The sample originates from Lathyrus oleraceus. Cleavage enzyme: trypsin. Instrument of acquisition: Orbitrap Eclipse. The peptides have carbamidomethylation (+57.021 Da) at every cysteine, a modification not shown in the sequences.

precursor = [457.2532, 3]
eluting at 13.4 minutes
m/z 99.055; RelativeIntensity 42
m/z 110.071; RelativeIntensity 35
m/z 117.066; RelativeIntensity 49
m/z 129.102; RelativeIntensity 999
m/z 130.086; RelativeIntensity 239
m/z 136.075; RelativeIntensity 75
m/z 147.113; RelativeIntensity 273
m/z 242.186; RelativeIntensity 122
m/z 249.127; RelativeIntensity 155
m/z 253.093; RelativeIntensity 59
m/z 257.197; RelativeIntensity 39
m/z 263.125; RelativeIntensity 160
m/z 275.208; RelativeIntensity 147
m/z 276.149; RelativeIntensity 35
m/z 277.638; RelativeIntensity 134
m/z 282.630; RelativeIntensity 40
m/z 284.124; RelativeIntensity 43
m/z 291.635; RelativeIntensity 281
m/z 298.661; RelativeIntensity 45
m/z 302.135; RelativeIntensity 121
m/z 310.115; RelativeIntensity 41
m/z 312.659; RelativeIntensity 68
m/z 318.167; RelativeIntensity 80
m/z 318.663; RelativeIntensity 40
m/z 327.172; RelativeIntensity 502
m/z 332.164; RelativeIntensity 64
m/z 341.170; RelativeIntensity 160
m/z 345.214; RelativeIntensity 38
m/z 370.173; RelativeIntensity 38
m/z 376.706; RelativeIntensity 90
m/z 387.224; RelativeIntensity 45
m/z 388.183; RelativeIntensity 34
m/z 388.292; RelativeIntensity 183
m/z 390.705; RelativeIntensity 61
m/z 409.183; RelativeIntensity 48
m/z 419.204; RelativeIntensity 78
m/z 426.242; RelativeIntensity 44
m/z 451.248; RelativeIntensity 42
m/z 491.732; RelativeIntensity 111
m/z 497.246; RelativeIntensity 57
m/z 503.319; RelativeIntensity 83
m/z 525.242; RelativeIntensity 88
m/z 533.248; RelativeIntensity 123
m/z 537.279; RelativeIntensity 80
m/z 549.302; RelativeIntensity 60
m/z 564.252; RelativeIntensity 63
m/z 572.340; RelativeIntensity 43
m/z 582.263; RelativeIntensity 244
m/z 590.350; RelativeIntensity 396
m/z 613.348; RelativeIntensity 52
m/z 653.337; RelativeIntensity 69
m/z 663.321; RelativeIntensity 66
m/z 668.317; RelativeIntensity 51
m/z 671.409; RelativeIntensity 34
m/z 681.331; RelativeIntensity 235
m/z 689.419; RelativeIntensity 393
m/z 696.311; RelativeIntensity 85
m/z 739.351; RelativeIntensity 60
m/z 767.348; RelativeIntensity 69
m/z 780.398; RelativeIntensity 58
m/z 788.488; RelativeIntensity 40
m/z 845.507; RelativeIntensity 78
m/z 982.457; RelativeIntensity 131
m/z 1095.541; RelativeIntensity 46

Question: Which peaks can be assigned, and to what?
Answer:
- 147.113: y1+
- 275.208: y2+
- 388.292: y3+
- 503.319: y4+
- 590.350: y5+
- 689.419: y6+
- 345.214: y6++
- 788.488: y7+
- 845.507: y8+
- 549.302: y10++
- 613.348: y11++
- 388.183: b4+
- 525.242: b5+
- 263.125: b5++
- 582.263: b6+
- 291.635: b6++
- 681.331: b7+
- 341.170: b7++
- 780.398: b8+
- 390.705: b8++
- 982.457: b10+
- 491.732: b10++
- 1095.541: b11+
- 129.102: y1-H2O+
- 130.086: y1-NH3+
- 257.197: y2-H2O+
- 572.340: y5-H2O+
- 671.409: y6-H2O+
- 370.173: b4-H2O+
- 564.252: b6-H2O+
- 282.630: b6-H2O++
- 663.321: b7-H2O+
- 332.164: b7-H2O++
- 117.066: a2+
- 497.246: a5+
- 653.337: a7+
- 451.248: prec-H2O+++
- 242.186: int LK
- 253.093: int DH
- 284.124: int VSD-H2O
- 302.135: int VSD
- 310.115: int DHG
- 409.183: int DHGV
- 110.071: Imm-H

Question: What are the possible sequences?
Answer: GSKDHGVVSDLKK
ID confidence: confident
Likely interfering peptide: RFDNYAK (2+, m/z 457.23): b3+ 419.204, b4+ 533.248, b5+ 696.311, b6+ 767.348